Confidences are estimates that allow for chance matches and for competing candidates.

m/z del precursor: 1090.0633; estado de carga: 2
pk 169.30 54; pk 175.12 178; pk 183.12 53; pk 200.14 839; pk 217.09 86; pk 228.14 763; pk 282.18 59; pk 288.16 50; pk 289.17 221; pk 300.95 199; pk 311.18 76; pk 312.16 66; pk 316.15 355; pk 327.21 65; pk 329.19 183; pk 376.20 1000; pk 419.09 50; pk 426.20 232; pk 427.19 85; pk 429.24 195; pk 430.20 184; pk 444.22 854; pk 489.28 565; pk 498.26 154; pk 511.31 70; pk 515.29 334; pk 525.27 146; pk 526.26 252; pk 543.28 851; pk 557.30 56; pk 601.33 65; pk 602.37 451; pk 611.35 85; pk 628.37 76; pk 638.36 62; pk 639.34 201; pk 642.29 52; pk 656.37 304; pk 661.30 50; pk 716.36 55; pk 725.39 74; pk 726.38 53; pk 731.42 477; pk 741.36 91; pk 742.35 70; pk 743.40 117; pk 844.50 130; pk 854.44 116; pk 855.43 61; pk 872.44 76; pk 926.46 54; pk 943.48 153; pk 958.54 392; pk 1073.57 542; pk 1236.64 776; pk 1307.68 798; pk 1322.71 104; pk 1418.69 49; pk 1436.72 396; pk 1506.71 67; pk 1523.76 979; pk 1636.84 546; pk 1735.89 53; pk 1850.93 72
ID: NITDVLSEAYDNIELLSNR [99%]
PTMs: none; Formula: C93H151N25O35; Mass error: +14.5 ppm; Backbone bonds with an ion: 17 of 18; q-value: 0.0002; Source protein: Replicative DNA helicase (dnaC, A0A1D2LGJ3)
Fragment ions:
m/z 175.12: y1 +R
m/z 289.17: y2 +N
m/z 376.20: y3 +S
m/z 489.28: y4 +L
m/z 602.37: y5 +L
m/z 731.42: y6 +E
m/z 844.50: y7 +I
m/z 958.54: y8 +N
m/z 1073.57: y9 +D
m/z 1236.64: y10 +Y
m/z 1307.68: y11 +A
m/z 1436.72: y12 +E
m/z 1523.76: y13 +S
m/z 1636.84: y14 +L
m/z 1850.93: y16 +DV
m/z 228.14: b2 +NI
m/z 329.19: b3 +T
m/z 444.22: b4 +D
m/z 543.28: b5 +V
m/z 656.37: b6 +L
m/z 743.40: b7 +S
m/z 872.44: b8 +E
m/z 943.48: b9 +A
m/z 311.18: b3-H2O
m/z 312.16: b3-NH3
m/z 426.20: b4-H2O
m/z 525.27: b5-H2O
m/z 526.26: b5-NH3
m/z 638.36: b6-H2O
m/z 639.34: b6-NH3
m/z 725.39: b7-H2O
m/z 726.38: b7-NH3
m/z 854.44: b8-H2O
m/z 855.43: b8-NH3
m/z 926.46: b9-NH3
m/z 200.14: a2
m/z 515.29: a5
m/z 628.37: a6
m/z 217.09: internal TD
m/z 316.15: internal TDV
m/z 429.24: internal ITDV

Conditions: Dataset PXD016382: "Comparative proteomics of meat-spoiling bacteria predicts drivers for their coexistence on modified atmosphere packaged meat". Experimental condition: material: bacterial cells; medium: meat simulation medium; time: exponential growth phase. The proteins were cleaved with trypsin. Precursors were fragmented using HCD; instrument: Q Exactive HF-X.